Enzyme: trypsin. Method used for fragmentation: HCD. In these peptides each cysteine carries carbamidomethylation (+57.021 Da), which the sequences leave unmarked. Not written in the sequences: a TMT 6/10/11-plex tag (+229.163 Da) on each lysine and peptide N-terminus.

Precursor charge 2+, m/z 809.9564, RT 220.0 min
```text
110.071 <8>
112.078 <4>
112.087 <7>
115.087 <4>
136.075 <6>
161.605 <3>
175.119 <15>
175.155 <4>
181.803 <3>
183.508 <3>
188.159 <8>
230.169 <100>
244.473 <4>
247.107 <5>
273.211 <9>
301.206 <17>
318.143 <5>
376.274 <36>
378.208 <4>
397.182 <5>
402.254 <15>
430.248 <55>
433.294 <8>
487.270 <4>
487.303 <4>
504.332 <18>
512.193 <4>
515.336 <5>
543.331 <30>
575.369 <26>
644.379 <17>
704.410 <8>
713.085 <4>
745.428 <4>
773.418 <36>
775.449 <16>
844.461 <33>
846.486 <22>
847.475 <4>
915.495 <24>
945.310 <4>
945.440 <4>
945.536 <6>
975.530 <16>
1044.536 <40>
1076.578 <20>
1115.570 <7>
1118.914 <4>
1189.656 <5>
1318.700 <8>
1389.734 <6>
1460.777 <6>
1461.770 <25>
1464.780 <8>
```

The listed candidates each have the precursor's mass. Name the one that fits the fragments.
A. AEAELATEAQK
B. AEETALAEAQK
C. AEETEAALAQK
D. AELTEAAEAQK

Which one? D, AELTEAAEAQK. Matched b and y ions stand at 11 for A, 13 for B, 9 for C and 19 for D.

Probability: 0.99
Annotation:
intact tag: 230.17
a1+: 273.21
b1+: 301.21
y1+: 376.27
a2+: 402.25
b2+: 430.25
y2-NH3+: 487.30
y2+: 504.33
a3+: 515.34
b3+: 543.33
y3+: 575.37
b4+: 644.38
y4+: 704.41
a5+: 745.43
b5+: 773.42
y5+: 775.45
b6+: 844.46
y6+: 846.49
b7+: 915.50
y7+: 975.53
b8+: 1044.54
y8+: 1076.58
b9+: 1115.57
y9+: 1189.66
y10+: 1318.70